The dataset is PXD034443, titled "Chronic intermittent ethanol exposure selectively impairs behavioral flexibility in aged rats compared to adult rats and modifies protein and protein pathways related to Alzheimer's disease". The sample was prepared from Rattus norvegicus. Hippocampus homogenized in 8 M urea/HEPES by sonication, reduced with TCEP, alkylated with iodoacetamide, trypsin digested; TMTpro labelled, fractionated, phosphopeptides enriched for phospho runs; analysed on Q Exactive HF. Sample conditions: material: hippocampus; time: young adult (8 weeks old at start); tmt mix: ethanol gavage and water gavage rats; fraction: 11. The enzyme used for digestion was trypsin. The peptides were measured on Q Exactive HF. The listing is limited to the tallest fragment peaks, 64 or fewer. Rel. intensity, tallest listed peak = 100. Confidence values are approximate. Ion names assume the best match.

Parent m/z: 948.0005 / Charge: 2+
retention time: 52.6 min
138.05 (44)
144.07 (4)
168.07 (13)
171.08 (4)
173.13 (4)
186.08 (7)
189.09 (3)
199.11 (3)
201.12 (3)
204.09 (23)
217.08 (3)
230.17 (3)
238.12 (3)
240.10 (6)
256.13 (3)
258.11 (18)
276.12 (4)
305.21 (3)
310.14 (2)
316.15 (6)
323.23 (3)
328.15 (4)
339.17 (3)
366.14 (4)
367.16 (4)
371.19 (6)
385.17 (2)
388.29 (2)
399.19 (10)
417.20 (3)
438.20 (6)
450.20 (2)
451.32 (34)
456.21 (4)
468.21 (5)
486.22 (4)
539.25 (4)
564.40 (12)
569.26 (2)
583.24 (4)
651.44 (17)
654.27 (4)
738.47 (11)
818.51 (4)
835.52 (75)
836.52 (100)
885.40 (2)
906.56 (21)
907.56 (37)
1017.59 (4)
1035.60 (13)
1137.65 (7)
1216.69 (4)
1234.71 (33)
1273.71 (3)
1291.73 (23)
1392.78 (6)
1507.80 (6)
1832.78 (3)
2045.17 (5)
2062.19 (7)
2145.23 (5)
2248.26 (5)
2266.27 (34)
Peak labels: 451.32 y1, 564.40 y2, 651.44 y3, 738.47 y4, 835.52 y5, 906.56 y6, 1035.60 y7, 189.09 b2, 276.12 b3, 1017.59 y7-H2O, 171.08 b2-H2O, 258.11 b3-H2O, 371.19 b4-H2O, 486.22 b5-H2O, 238.12 internal TGP-H2O, 256.13 internal TGP, 310.14 internal PTE-H2O, 316.15 internal SID, 328.15 internal PTE, 385.17 internal GPTE, 399.19 internal PTEA, 417.20 internal TSID, 305.21 cleaved tag
Peptide: STSIDTGPTEAPSSLK(tmtpro) (near certain)
PTMs: a TMTpro tag on K16 | Chemical formula: C74[13C]7H136N18[15N]2O31 | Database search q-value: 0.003 | Protein match: Intersectin-1 (Itsn1, Q9WVE9) | Measured neutral mass: 1893.986 Da | Residues whose order the peaks leave open: S1-T2, I4-T9